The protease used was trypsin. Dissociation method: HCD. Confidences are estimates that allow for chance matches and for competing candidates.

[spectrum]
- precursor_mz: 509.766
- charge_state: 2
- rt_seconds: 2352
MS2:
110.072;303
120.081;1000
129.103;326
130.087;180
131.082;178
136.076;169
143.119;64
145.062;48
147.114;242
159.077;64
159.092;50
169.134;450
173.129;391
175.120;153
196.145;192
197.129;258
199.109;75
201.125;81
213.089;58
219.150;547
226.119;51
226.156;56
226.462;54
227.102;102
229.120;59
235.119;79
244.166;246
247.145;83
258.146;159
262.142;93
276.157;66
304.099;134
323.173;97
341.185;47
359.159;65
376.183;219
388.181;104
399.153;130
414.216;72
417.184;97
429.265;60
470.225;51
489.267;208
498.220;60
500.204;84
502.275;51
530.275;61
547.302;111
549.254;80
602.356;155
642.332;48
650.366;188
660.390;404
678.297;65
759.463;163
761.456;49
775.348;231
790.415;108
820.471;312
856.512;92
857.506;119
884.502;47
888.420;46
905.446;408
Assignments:
| m/z | ion |
|---|---|
| 147.114 | y1 +K |
| 262.142 | y2 +D |
| 376.183 | y3 +N |
| 489.267 | y4 +L |
| 602.356 | y5 +L |
| 790.415 | y7 +GM |
| 905.446 | y8 +N[Deamidated] |
| 229.120 | b2 +LN[Deamidated] |
| 417.184 | b4 +GM |
| 530.275 | b5 +L |
| 129.103 | y1-18 |
| 130.087 | y1-17 |
| 359.159 | y3-17 |
| 888.420 | y8-17 |
| 201.125 | a2 |
| 258.146 | a3 |
| 502.275 | a5 |
| 304.099 | int. N[Deamidated]GM |
Possible identities: {"LN[Deamidated]GMLLNDK": 0.75, "LN[Deamidated]GMLINDK": 0.25}
Leucine and isoleucine cannot be told apart here.
Observed mass: 1017.517 Da